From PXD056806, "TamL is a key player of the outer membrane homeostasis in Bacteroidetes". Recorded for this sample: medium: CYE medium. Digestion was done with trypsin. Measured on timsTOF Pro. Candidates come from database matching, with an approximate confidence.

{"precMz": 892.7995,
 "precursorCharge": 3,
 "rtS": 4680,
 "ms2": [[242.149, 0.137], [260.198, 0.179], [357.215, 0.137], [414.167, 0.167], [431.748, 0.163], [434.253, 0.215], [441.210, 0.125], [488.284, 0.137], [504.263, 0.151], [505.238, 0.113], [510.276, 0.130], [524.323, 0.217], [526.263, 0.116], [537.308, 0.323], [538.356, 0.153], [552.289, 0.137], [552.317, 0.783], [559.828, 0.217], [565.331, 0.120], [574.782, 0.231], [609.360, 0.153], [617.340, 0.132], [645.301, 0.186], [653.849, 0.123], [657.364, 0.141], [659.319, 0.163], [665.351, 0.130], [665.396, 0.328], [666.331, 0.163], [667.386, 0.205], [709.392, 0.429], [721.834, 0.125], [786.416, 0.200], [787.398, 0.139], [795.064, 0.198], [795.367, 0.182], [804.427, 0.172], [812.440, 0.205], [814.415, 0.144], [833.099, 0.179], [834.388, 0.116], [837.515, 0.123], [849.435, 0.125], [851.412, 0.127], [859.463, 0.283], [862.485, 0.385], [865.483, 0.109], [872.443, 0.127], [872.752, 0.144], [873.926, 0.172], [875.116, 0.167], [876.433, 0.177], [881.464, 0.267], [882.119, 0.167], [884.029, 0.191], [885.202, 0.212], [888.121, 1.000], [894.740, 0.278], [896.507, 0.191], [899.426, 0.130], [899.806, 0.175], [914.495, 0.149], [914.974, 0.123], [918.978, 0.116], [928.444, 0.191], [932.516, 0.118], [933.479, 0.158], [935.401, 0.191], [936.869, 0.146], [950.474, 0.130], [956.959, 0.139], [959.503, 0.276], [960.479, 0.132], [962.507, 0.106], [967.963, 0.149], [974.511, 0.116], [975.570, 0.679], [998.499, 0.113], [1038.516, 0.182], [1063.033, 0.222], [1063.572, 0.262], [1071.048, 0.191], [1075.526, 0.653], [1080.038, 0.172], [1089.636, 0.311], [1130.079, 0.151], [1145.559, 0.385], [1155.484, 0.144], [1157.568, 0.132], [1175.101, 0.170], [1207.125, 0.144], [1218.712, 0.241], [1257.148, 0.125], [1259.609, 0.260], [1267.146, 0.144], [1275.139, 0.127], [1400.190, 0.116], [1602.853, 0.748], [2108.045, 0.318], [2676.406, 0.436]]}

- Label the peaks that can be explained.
  y2: 260.20
y4: 537.31
y5: 665.35
y6: 812.44
y7: 959.50
y9: 1145.56
y10: 1259.61
y14^2+: 851.41
y19^2+: 1063.03
b4: 552.32
b8: 862.49
b8^2+: 431.75
b9: 975.57
b9^2+: 488.28
b13^2+: 709.39
b15: 1602.85
b16^2+: 859.46
y3-17: 357.22
y12-18^2+: 721.83
y19-17: 2108.05
b12-17^2+: 657.36
b22-17^2+: 1257.15
a4: 524.32
parent: 2676.41

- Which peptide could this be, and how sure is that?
  1. KYFLPVGGIIQNSNADFFQYNLK	99%

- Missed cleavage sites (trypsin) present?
  Yes, 1; the enzyme did not cut after K1.

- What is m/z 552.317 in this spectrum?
  The signal at m/z 552.317 corresponds to b4, namely the first 4 residues (KYFL), charge 1+.

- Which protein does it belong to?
  SusC-like TonB-dependent receptor (Fjoh_4671, A5FAV4), residues 552 to 574.